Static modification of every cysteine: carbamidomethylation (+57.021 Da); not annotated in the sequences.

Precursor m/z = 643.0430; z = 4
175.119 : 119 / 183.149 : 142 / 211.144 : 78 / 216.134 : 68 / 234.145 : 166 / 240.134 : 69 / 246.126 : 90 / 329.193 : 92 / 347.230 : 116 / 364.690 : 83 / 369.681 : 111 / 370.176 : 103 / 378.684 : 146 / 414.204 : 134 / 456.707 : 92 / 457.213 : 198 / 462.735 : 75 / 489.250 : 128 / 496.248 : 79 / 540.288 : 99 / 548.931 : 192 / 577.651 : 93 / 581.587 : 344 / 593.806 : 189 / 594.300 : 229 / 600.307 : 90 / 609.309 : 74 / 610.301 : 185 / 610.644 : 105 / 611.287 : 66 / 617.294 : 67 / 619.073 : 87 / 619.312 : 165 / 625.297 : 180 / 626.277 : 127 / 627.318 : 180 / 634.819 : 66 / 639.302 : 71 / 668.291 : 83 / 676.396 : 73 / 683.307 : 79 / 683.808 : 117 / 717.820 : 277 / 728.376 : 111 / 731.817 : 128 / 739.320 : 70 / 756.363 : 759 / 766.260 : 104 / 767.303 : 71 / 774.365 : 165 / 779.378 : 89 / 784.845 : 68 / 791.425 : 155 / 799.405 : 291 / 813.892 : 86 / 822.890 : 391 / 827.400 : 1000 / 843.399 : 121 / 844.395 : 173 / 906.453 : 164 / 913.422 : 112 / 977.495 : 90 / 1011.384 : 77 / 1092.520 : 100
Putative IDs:
#1 TARPNSEAPLS(ph)GSEDADDSNKLSK [high, 85%]
#2 TARPNSEAPLSGS(ph)EDADDSNKLSK [very low, 10%]
The site of the modification is ambiguous.
Modified residues: phosphorylation on S11 | Molecular formula: C100H166N31O46P | Monoisotopic mass: 2568.1341 Da | Precursor error: +3.4 ppm | Intensity explained: 63% | Measured neutral mass: 2568.143 Da | Residues whose order the peaks leave open: T1-R3, P4-N5, L10-S11, G12-S13, S19-K21, S23-K24
Marked peaks (best match):
183.149 → internal PL-CO
211.144 → internal PL
216.134 → y2-H2O
234.145 → y2
329.193 → b3
347.230 → y3
369.681 → b7-H2O 2+
370.176 → b7-NH3 2+
378.684 → b7 2+
414.204 → b8 2+
462.735 → b9 2+
489.250 → y9 2+
540.288 → b5
581.587 → y16 3+
609.309 → b6-H2O
610.301 → b6-NH3
611.287 → y11 2+
627.318 → b6
676.396 → y6
683.307 → y13 2+
683.808 → y13 2+ 13C
717.820 → y14-H3PO4 2+
739.320 → b14 2+
756.363 → b7
774.365 → y15-H3PO4 2+
791.425 → y7
799.405 → a8
822.890 → y16-H3PO4 2+
827.400 → b8
906.453 → y8
977.495 → y9
1092.520 → y10

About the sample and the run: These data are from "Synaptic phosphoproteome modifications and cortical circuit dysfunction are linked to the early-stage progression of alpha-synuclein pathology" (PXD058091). Source species: Mus musculus. Recorded for this sample: strain: C57; material: sensorimotor cortex homogenate; treatment: alpha-synuclein preformed fibrils; time: 3 months post-injection; extract: phosphopeptide enrichment (PolyMAC). The digestion used trypsin. Instrument = Orbitrap Fusion Lumos; fragmentation = HCD.